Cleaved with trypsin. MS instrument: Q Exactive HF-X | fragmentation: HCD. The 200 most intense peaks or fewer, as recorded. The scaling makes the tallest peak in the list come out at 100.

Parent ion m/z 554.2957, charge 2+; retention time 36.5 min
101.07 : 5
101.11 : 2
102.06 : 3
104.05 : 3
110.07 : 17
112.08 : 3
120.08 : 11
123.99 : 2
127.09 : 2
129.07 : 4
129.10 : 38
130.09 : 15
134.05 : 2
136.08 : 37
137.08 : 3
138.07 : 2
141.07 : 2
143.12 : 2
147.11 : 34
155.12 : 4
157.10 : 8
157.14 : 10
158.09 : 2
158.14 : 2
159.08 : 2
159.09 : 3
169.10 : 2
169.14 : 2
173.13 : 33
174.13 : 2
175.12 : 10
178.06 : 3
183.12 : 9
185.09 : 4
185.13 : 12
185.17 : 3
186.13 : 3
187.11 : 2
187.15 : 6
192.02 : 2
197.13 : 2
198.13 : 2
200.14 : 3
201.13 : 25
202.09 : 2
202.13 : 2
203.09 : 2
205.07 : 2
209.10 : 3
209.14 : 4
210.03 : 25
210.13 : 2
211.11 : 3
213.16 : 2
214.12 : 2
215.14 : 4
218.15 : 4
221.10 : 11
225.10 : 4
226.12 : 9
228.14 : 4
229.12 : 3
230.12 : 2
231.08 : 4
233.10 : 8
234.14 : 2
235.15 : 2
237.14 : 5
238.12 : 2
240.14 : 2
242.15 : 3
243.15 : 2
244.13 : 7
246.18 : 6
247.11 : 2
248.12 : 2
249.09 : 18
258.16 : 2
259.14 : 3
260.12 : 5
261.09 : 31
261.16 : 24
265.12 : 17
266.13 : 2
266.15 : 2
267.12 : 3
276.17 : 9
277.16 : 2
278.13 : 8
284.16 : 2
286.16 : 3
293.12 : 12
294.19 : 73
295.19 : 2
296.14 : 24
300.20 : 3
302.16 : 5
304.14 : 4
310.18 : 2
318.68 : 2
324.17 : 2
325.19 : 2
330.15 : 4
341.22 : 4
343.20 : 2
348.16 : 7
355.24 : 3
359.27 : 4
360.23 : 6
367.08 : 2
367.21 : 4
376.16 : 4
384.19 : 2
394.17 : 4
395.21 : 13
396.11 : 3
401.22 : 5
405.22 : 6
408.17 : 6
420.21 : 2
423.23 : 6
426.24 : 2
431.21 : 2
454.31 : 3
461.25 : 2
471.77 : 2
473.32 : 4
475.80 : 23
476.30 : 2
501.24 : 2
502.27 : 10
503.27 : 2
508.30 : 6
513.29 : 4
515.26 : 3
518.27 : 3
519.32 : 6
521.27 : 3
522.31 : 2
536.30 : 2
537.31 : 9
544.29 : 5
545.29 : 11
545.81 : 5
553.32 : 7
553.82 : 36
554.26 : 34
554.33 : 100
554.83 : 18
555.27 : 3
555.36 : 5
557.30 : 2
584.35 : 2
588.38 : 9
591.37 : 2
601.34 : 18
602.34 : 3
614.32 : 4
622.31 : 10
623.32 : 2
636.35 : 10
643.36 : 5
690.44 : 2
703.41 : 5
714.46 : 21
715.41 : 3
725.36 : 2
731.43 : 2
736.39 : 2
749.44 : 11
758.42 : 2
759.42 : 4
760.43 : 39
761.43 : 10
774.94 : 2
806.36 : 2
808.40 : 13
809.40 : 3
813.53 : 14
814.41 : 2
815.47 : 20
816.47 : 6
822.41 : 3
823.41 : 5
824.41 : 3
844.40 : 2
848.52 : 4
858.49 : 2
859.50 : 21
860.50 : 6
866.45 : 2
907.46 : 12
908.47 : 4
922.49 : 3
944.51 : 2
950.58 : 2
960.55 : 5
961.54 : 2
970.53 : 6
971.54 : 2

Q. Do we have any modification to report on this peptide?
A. Modifications to report: none.

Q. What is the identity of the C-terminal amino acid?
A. Lysine (K)

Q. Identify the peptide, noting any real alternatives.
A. TVVWTTSDAK, 0.99

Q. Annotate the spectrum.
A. 101.11 -> imm. K; 129.10 -> y1-H2O; 130.09 -> y1-NH3; 147.11 -> y1; 159.09 -> imm. W; 173.13 -> a2; 174.13 -> a2 isotope; 183.12 -> b2-H2O; 200.14 -> y2-H2O; 201.13 -> b2; 202.13 -> b2 isotope; 218.15 -> y2; 300.20 -> b3; 420.21 -> y4; 521.27 -> y5; 545.29 -> precursor-H2O²⁺; 622.31 -> y6; 623.32 -> y6 isotope; 808.40 -> y7; 809.40 -> y7 isotope; 907.46 -> y8; 908.47 -> y8 isotope

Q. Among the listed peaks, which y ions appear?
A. y1, y2, y4, y5, y6, y7 and y8.

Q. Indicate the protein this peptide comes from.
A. BIG2 domain-containing protein (CNY62_02435, A0A1D2KDJ9, Brochothrix thermosphacta), residues 94 to 103.